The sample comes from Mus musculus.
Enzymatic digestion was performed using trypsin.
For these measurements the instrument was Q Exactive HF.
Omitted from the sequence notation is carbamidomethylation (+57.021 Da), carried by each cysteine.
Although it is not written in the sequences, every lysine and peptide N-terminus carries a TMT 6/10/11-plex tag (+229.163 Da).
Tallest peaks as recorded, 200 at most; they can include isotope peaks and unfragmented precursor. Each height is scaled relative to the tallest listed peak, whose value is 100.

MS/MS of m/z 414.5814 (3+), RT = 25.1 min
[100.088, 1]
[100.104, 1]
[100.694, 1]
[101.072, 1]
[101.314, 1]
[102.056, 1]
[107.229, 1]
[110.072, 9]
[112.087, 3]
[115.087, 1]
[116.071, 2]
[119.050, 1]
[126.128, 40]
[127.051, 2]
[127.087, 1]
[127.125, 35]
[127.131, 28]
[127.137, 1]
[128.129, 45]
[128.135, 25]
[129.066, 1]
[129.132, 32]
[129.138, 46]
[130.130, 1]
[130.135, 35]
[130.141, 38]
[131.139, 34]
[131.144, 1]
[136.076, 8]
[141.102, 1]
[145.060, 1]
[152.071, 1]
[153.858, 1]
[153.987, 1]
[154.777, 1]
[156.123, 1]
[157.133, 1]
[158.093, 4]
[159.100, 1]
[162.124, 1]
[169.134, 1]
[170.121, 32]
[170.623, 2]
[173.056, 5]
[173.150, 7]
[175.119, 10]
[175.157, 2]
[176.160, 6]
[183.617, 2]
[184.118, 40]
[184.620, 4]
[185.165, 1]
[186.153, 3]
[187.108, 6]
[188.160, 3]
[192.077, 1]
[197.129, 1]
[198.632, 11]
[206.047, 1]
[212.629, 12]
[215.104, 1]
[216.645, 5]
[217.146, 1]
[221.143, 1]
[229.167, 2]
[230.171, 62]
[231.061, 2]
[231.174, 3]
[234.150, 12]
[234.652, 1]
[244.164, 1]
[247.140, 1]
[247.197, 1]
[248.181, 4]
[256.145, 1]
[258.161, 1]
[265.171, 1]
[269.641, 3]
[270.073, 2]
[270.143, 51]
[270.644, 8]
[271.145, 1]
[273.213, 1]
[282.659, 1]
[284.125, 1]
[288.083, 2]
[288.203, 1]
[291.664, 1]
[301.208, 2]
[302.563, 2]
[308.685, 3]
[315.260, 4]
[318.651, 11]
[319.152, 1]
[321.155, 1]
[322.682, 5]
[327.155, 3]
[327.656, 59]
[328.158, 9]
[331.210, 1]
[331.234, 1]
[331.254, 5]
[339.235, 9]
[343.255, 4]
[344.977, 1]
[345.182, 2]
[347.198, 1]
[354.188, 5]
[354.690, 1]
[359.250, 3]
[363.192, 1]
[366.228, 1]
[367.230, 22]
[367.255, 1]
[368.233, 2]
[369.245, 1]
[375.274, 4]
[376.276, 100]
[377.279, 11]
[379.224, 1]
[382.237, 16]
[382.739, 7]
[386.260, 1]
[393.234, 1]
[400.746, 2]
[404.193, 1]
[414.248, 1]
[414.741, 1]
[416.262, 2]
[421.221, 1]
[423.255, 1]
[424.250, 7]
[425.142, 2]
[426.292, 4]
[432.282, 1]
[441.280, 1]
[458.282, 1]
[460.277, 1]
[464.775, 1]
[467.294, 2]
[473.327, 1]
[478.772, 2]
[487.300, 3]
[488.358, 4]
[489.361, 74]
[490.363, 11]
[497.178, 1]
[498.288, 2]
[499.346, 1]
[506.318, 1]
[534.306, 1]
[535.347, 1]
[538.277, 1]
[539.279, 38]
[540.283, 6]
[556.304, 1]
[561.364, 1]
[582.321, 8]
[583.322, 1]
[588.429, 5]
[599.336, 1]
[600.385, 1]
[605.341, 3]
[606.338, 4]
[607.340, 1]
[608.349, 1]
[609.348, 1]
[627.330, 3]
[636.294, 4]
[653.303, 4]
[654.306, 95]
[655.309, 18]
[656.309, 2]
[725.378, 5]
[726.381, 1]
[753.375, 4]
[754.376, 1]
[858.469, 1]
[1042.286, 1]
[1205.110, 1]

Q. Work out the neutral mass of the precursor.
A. Mass (neutral) 1240.722 Da, computed as (m/z − 1.00728) × 3.

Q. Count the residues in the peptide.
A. Peptide length = 7 residues.

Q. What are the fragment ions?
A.
Imm-H 110.072
reporter 126.128
reporter 127.125
reporter 127.131
reporter 127.137
reporter 128.129
reporter 128.135
reporter 129.132
reporter 129.138
reporter 130.130
reporter 130.135
reporter 130.141
reporter 131.139
reporter 131.144
int. GD-CO 145.060
int. GD 173.056
b1^2+ 184.118
b1^2+ iso1 184.620
int. DV-CO 187.108
b2^2+ 212.629
int. DV 215.104
intact tag 230.171
int. DD 231.061
intact tag iso1 231.174
b3^2+ 270.143
b3^2+ iso1 270.644
b3^2+ iso2 271.145
int. GDD 288.083
b4-H2O^2+ 318.651
b4-H2O^2+ iso1 319.152
b4^2+ 327.656
b4^2+ iso1 328.158
a1 339.235
y1-NH3 359.250
b1 367.230
b1 iso1 368.233
y1 376.276
y1 iso1 377.279
b2 424.250
y2 489.361
y2 iso1 490.363
b3 539.279
b3 iso1 540.283
y3 588.429
b4-H2O 636.294
b4 654.306
b4 iso1 655.309
b4 iso2 656.309
a5 725.378
a5 iso1 726.381
b5 753.375
b5 iso1 754.376

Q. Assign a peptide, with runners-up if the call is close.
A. HGDDVLK
Probability correct: 0.99

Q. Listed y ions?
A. y1, y2 and y3.

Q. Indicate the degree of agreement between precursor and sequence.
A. theoretical_mz=414.5800; error=+3.4 ppm.

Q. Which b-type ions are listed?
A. b1, b2, b3, b4 and b5.

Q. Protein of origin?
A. Obscurin (Obscn, A2AAJ9), residues 3651 to 3657.